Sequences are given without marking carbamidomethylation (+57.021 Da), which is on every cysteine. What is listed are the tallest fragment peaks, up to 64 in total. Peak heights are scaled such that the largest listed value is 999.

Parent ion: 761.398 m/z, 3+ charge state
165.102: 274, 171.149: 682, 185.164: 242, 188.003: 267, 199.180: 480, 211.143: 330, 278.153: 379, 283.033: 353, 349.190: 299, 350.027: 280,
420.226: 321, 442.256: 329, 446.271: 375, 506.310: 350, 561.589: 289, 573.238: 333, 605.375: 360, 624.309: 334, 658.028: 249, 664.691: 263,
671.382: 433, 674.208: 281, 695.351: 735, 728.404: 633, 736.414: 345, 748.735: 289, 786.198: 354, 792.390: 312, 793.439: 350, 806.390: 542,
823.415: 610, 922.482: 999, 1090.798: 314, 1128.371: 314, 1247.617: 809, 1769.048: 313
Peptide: VVGLHVMGPNAGDIVQGFAAAMK
Certainty: 0.99
Other possibilities: none found
Elemental formula: C101H164N28O28S2; Backbone bonds with an ion: 11 of 22; Source protein: Thioredoxin reductase 1, cytoplasmic (TXNRD1, A0A671WLF3); Taxon: Sparus aurata; Neutral mass: 2281.172 Da; Order taken from the database: V1-H5, P9-D13, G17-A19, M22-K23
Peak assignments: 922.482 [y9+], 1247.617 [b13+], 695.351 [y7+], 171.149 [a2+], 823.415 [y8+], 806.390 [y8-NH3+], 278.153 [y2+], 605.375 [b6+], 506.310 [b5+], 793.439 [b8+], 736.414 [b7+], 624.309 [b13++], 420.226 [y4+], 349.190 [y3+]

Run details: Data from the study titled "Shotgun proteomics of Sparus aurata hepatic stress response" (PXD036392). Sample species: Sparus aurata. The digesting enzyme was trypsin. Acquisition instrument: Q Exactive.